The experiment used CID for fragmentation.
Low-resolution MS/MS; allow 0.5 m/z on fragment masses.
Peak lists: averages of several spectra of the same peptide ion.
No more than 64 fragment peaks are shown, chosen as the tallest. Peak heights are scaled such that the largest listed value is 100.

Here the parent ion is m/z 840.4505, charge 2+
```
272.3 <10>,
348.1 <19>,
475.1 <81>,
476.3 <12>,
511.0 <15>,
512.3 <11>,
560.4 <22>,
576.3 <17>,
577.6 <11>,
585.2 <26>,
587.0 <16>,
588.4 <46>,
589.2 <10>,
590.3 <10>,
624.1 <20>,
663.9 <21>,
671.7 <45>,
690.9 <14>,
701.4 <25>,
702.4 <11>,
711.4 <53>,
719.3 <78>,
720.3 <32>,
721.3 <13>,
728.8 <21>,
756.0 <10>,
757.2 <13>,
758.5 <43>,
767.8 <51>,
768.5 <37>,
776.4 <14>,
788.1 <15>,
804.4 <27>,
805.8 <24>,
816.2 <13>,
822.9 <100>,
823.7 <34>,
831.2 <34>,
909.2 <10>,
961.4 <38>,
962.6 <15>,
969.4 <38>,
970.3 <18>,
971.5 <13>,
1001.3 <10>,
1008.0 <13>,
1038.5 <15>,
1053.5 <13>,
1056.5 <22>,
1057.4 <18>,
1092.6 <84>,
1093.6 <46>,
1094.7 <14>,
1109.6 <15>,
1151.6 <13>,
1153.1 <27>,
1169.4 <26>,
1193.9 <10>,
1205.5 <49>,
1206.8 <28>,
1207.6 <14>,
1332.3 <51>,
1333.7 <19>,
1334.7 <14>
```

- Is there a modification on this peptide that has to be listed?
  Yes. Mods: cyclisation to pyroglutamate on Q1.

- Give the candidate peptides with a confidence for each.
  Q[-17.0265]LLHLMIHSLYSNK
How sure: near certain

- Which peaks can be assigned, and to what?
  * 348.1 = y3+
* 511.0 = y4+
* 624.1 = y5+
* 711.4 = y6+
* 961.4 = y8+
* 1092.6 = y9+
* 1205.5 = y10+
* 671.7 = y11++
* 475.1 = b4+
* 588.4 = b5+
* 719.3 = b6+
* 969.4 = b8+
* 1056.5 = b9+
* 1169.4 = b10+
* 1038.5 = b9-H2O+
* 1151.6 = b10-H2O+
* 831.2 = precursor-H2O++
* 476.3 = b4+ iso1
* 720.3 = b6+ iso1
* 962.6 = y8+ iso1
* 970.3 = b8+ iso1
* 1057.4 = b9+ iso1
* 1093.6 = y9+ iso1